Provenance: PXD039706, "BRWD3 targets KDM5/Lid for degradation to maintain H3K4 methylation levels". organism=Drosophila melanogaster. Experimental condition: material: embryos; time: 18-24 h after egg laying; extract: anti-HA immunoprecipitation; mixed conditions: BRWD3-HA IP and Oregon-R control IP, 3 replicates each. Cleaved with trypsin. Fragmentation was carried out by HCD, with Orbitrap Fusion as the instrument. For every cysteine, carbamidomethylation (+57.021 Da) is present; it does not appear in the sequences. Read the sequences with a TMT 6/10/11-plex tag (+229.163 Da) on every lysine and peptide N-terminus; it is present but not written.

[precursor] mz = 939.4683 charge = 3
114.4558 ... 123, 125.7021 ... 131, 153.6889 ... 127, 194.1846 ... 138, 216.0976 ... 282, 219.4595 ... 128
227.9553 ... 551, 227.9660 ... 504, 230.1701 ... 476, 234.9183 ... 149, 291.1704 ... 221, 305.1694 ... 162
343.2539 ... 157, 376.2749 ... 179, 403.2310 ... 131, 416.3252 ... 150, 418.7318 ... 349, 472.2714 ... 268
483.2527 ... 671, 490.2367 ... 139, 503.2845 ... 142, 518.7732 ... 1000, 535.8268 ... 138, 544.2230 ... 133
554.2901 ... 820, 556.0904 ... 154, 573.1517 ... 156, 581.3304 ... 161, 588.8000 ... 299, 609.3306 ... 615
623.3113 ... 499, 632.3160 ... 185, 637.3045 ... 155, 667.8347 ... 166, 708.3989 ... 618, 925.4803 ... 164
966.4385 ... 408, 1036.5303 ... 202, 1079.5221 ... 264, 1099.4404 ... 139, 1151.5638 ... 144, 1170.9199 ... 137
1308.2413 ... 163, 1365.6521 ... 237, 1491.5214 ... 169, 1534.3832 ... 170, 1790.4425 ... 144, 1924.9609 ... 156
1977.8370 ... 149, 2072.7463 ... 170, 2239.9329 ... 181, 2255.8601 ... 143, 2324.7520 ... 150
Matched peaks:
m/z 490.24: y(4)
m/z 637.30: y(5) +F
m/z 966.44: y(8) +NSQ
m/z 1079.52: y(9) +I
m/z 1365.65: y(12) +NTA
m/z 472.27: b(2) +NQ
m/z 609.33: b(3) +H
m/z 305.17: b(3)++
m/z 708.40: b(4) +V
m/z 418.73: b(5)++ +Q
m/z 483.25: b(6)++ +E
m/z 1036.53: b(7) +A
m/z 518.77: b(7)++
m/z 554.29: b(8)++ +A
m/z 588.80: b(9)-H2O++
m/z 632.32: b(10)-H2O++
m/z 667.83: b(11)-H2O++
m/z 581.33: a(3)
m/z 216.10: internal-NT
m/z 230.17: tag ion
What it could be: {"NQHVQEAASSAVNTAINSQFNNSR": "99%"}
Modifications: only the fixed ones
Molecular formula: C113[13C]4H187N38[15N]O42
Theoretical neutral mass: 2815.3800 Da
Mass error: +1.1 ppm
Explained intensity: 55%
Bonds covered: 12 of 23
From protein: Secretory carrier-associated membrane protein (Scamp, Q9NHD7)
Location: 319-342
Precursor neutral mass: 2815.383 Da